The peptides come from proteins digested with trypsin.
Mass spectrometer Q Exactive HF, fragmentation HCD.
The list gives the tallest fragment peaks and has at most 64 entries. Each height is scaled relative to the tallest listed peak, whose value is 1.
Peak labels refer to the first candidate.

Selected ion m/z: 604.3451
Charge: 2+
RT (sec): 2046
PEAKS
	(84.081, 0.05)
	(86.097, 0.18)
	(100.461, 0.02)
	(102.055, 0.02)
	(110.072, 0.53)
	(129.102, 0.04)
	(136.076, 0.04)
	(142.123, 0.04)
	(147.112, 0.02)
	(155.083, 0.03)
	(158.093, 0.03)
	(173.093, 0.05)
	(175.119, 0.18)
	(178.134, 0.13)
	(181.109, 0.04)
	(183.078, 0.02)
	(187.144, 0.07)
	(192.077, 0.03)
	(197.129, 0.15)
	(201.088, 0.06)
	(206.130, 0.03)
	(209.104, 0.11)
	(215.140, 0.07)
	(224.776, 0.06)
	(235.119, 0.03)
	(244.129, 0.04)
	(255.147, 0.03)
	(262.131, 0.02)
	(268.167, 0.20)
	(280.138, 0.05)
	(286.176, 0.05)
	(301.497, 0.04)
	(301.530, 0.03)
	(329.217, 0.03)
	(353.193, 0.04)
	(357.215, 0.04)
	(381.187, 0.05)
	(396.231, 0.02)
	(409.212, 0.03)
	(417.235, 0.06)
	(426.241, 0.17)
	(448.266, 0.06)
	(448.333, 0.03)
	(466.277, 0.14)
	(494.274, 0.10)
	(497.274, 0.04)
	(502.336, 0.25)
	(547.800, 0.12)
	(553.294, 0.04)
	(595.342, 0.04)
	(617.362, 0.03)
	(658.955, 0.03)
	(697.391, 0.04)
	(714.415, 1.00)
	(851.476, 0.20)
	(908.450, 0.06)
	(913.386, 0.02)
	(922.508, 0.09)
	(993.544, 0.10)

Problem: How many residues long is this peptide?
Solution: The peptide has 11 residues.

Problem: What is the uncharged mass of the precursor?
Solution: 1206.676 Da, i.e. (m/z − 1.00728) × 2.

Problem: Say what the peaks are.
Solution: y1 +R (175.119); y4 +LTL (502.336); y5 +D (617.362); y6 +P (714.415); y7 +H (851.476); y7++ (426.241); y8 +A (922.508); y9 +A (993.544); y9++ (497.274); y10++ +T (547.800); b2 +LT (215.140); b3 +A (286.176); b4 +A (357.215); b5 +H (494.274); y1-NH3 (158.093); y6-NH3 (697.391); y7-H2O++ (417.235); b2-H2O (197.129); b3-H2O (268.167); a2 (187.144); a4 (329.217); a5 (466.277); precursor-H2O++ (595.342); internal TA-H2O (155.083); internal TA (173.093); internal AH-CO (181.109); internal AH (209.104); internal HP (235.119); internal TAA (244.129); internal TAAH (381.187); L/I immonium (86.097); H immonium (110.072)

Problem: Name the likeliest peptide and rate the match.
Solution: LTAAHPDLTLR
Confidence in the match: 0.99
Other candidates: n/a

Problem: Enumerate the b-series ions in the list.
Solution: b2, b3, b4 and b5.

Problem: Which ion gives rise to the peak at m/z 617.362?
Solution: The ion y5 accounts for m/z 617.362: the last 5 residues (DLTLR), charge 1+.

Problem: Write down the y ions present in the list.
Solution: y1, y4, y5, y6, y7, y8, y9 and y10.